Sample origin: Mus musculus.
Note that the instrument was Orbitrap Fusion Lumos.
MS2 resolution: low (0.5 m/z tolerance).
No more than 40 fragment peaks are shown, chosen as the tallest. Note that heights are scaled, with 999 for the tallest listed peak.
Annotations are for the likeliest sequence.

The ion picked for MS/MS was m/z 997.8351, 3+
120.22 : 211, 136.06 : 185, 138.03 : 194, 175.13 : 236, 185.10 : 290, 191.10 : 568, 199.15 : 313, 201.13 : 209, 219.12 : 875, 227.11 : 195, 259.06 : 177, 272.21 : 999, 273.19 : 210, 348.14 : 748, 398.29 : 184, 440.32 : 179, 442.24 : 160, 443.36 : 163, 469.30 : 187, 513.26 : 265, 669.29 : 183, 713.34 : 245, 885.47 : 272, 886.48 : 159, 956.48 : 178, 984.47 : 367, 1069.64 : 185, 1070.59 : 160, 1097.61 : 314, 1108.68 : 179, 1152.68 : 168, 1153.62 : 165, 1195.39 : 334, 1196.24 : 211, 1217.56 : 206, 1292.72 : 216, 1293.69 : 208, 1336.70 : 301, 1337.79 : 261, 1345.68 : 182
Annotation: y1 (175.13), y2 (272.21), b2 (219.12), b3 (348.14), b11 (1345.68), y4-H3PO4 (442.24), y5-H3PO4 (513.26), y7-H3PO4 (713.34), y11-H3PO4 (1152.68), y13-H3PO4 (1336.70), b2-H2O (201.13), b9-H2O (1069.64), a2 (191.10), b6-H2O or y12²⁺ (669.29), y21²⁺ or b22-H2O²⁺ (1217.56), b9-H2O 13C (1070.59)
Interpretation: FAELPEFRPEEVLPSPTLQSLATS[+79.9663]PR [high]; alternatively FAELPEFRPEEVLPSPTLQSLAT[+79.9663]SPR [very low]
These differ only in where the modification sits.
Mods: phosphorylation on S24
Theoretical neutral mass: 2990.4791 Da
Bonds covered: 5 of 25
Taxon: Mus musculus
Measured neutral mass: 2990.483 Da